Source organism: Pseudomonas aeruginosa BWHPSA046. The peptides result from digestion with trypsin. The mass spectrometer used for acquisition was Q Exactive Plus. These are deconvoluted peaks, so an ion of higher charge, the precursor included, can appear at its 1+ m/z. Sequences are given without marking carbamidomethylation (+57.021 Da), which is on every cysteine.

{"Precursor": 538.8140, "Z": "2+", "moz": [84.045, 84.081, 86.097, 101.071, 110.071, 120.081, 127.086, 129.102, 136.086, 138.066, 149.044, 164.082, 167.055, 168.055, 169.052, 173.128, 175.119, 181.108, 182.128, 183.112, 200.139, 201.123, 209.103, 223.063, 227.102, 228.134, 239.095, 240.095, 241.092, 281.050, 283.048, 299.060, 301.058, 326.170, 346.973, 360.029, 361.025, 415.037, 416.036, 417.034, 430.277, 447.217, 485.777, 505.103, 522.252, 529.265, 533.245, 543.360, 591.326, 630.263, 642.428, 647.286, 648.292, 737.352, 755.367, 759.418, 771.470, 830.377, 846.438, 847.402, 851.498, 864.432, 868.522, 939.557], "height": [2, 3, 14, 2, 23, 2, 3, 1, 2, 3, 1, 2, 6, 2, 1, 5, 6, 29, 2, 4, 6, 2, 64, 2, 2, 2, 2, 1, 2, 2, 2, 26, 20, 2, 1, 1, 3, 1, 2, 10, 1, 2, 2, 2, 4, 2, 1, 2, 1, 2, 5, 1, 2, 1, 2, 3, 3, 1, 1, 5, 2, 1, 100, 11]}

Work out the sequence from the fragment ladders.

From precursor m/z 538.8140 and charge 2+, the neutral mass comes to 1075.613 Da.

Reading from the C-terminal end, the y series starts at water plus a proton (19.018):
y1 175.119: +156.101 = R
y(n) 430.277: +255.158 = a mass that would fit R + V
y(n) 543.360: +113.083 = L/I
y(n) 642.428: +99.068 = V
y(n) 771.470: +129.042 = E
y(n) 868.522: +97.052 = P
y(n) 939.557: +71.035 = A
Delta mass, final y ion to intact peptide (MH+): 137.06 = H

These steps get as far as HAPEVL<255.158>R, leaving the gaps open. L stands for leucine or isoleucine, which have the same mass.

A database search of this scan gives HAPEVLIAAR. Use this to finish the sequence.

255.158 Da is IAA, whose residues add up to 255.158.
The peptide's calculated mass is 1075.614 Da.

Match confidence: confident, 99%
Ion assignments:
175.119 → y(1)+
430.277 → y(4)+
543.360 → y(5)+
642.428 → y(6)+
771.470 → y(7)+
868.522 → y(8)+
939.557 → y(9)+
209.103 → b(2)+
851.498 → y(8)-NH3+
181.108 → a(2)+
227.102 → internal PE
326.170 → internal PEV
84.045 → imm(E-H2O)
86.097 → imm(L/I)
110.071 → imm(H)